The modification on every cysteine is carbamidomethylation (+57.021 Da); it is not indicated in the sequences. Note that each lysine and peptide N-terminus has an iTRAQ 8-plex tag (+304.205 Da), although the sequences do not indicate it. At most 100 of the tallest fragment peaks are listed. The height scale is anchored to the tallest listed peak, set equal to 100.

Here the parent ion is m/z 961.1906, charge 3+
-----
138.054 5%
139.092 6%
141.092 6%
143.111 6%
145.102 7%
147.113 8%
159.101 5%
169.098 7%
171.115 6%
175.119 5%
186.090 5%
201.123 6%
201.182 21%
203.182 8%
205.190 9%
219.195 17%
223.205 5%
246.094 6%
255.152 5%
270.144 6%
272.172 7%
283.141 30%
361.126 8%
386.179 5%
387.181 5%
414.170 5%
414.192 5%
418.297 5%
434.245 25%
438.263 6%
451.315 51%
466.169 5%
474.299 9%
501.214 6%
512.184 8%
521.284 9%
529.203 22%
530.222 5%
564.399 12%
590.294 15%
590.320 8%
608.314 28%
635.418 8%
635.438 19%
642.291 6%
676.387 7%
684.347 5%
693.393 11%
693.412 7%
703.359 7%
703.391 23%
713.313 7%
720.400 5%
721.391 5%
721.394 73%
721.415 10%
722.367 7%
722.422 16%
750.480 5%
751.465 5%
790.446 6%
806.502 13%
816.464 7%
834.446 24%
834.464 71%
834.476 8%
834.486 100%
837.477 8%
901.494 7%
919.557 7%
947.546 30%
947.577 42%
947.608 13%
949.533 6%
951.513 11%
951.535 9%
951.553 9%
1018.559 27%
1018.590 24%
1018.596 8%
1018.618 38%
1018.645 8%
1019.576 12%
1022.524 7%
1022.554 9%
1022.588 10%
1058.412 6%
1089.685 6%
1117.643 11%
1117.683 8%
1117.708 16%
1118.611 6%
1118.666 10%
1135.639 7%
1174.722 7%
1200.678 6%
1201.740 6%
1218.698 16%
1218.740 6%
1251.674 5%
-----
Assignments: 451.315 [y1+ +K], 564.399 [y2+ +L], 635.438 [y3+ +A], 750.480 [y4+ +D], 951.535 [y6+ +NS], 1022.588 [y7+ +A], 521.284 [b2+ +ES], 608.314 [b3+ +S], 721.394 [b4+ +L], 834.486 [b5+ +I], 947.577 [b6+ +L], 1018.618 [b7+ +A], 1117.683 [b8+ +V], 1218.740 [b9+ +T], 1117.643 [y8-H2O+], 590.320 [b3-H2O+], 703.391 [b4-H2O+], 816.464 [b5-H2O+], 693.412 [a4+], 1089.685 [a8+], 270.144 [int. TPA], 283.141 [int. PAN], 529.203 [int. PANMD], 642.291 [int. PANMDL]
Leading candidate: ESSLILAVTPANMDLANSDALK
How sure: high, 99%
Alternative assignments: none
Error: -7.9 ppm; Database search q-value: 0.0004; Source protein: dynamin GTPase (DNM2, A0ABI8AL26); Species: Felis catus; Neutral mass: 2880.550 Da

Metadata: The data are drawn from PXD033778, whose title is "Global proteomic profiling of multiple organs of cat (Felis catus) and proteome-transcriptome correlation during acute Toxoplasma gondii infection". Sampled organism(s): Felis catus. Experimental condition: time: 7 days post-infection. The sample was digested using trypsin. The instrument used was TripleTOF 5600.